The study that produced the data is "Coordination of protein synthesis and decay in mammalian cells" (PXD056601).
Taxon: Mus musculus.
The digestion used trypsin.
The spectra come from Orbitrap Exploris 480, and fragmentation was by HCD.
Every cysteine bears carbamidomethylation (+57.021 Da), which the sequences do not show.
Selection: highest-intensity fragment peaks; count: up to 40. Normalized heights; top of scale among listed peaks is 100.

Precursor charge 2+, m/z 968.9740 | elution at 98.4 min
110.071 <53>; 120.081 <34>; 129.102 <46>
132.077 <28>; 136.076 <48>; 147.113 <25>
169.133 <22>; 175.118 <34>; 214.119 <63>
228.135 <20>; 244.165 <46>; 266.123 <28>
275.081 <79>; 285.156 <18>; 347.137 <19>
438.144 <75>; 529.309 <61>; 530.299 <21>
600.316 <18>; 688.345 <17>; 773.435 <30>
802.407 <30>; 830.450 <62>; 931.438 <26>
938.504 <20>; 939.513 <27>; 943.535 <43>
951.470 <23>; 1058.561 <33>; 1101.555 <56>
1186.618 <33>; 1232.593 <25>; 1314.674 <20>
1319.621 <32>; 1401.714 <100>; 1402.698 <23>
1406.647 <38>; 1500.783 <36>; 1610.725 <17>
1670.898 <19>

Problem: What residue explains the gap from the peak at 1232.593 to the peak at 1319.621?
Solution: The separation is 87.028, consistent with serine (S) at residue mass 87.032.

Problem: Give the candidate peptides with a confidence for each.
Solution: VNLGFSSMGLENGTSAQPK 0.99

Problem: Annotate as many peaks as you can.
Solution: 147.113 [y1], 244.165 [y2], 530.299 [y5], 802.407 [y8], 931.438 [y9], 1101.555 [y11], 1232.593 [y12], 1319.621 [y13], 1406.647 [y14], 1610.725 [y16], 214.119 [b2], 129.102 [y1-18], 600.316 [b6-18], 285.156 [int NLG], 120.081 [immonium F]

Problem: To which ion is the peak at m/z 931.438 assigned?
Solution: The signal at m/z 931.438 corresponds to y9, namely the last 9 residues (ENGTSAQPK), charge 1+.